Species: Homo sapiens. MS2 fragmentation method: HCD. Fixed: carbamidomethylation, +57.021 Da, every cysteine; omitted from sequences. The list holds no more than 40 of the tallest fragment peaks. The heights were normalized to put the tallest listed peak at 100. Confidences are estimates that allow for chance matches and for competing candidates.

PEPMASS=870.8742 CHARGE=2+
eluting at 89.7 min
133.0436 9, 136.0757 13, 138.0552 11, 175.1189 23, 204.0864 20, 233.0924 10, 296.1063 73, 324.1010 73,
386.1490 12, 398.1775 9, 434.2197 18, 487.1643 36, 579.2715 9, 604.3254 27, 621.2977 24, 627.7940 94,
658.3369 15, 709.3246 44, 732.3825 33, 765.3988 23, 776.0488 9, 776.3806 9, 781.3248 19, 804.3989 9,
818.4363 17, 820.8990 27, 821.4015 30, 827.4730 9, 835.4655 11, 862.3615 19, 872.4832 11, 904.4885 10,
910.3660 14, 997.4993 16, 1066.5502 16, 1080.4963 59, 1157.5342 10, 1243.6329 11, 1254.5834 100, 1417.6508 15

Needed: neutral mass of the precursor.
1739.734 Da [(m/z − 1.00728) × 2].

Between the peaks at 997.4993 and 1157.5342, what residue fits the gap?
Spacing 160.0349 -> cysteine (C) with carbamidomethylation, residue mass 160.0306.

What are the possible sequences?
- CYYPCQHQGICVR - secure, 99%

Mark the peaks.
133.0436 a1; 136.0757 immonium Y; 175.1189 y1; 296.1063 a2; 324.1010 b2; 386.1490 int. PCQ; 434.2197 y3; 487.1643 b3; 579.2715 y9 2+; 604.3254 y5; 627.7940 y10 2+; 709.3246 y11 2+; 732.3825 y6; 862.3615 prec-NH3 2+; 997.4993 y8; 1157.5342 y9; 1254.5834 y10; 1417.6508 y11

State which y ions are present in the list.
y1, y3, y5, y6, y8, y9, y10 and y11.

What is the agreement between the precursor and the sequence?
m/z (calc) = 870.8738; error = +0.5 ppm.